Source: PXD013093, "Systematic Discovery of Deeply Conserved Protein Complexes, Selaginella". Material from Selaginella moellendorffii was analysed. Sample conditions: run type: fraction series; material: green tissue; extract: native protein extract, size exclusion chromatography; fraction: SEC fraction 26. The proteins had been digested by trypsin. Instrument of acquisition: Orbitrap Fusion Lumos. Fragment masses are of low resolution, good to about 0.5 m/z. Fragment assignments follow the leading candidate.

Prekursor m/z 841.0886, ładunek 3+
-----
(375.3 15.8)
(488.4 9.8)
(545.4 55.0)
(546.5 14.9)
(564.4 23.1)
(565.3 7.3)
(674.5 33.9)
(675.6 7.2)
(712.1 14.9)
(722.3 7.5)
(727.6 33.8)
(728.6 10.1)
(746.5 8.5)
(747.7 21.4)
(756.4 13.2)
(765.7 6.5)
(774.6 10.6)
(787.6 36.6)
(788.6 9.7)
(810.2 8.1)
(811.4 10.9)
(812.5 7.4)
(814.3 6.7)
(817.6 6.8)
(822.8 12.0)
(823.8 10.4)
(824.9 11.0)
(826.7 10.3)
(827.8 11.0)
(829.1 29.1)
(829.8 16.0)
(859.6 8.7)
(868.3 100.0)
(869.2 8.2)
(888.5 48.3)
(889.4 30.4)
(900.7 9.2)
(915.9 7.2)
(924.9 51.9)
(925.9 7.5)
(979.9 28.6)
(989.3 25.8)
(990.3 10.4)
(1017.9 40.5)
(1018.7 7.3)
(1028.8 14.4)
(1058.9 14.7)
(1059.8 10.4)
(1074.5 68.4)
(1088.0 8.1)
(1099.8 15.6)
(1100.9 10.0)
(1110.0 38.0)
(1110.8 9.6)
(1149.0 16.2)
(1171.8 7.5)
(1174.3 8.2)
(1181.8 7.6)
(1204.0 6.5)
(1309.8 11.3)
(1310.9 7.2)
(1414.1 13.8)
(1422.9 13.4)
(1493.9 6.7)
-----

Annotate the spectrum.
375.3: y3 +AER | 488.4: y4 +L | 545.4: y5 +G | 674.5: y6 +E | 787.6: y7 +L | 900.7: y8 +L | 1028.8: y9 +Q | 1099.8: y10 +A | 979.9: y17^2 | 564.4: b5 | 774.6: b7 +PI | 1181.8: b10 +DYE | 1309.8: b11 +Q | 1422.9: b12 +I | 712.1: b12^2 | 1493.9: b13 +A | 747.7: b13^2 | 811.4: b14^2 +Q | 868.3: b15^2 +L | 924.9: b16^2 +L | 989.3: b17^2 +E | 1017.9: b18^2 +G | 1074.5: b19^2 +L | 1110.0: b20^2 +A | 1174.3: b21^2 +E | 746.5: a7 | 546.5: y5 isotope | 565.3: b5 isotope | 675.6: y6 isotope | 788.6: y7 isotope | 1310.9: b11 isotope

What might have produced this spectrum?
M(ox)SSLEPIDYEQIAQLLEGLAER, probability 99%

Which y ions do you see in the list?
y3, y4, y5, y6, y7, y8, y9, y10 and y17.

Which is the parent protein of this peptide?
Glutamate--cysteine ligase (SELMODRAFT_83292, D8R0Y2), residues 63 to 84.

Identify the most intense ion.
m/z: 868.3 | Ion: b15^2 | Description: the first 15 residues (MSSLEPIDYEQIAQL), charge 2+

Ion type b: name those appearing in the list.
b5, b7, b10, b11, b12, b13, b14, b15, b16, b17, b18, b19, b20 and b21.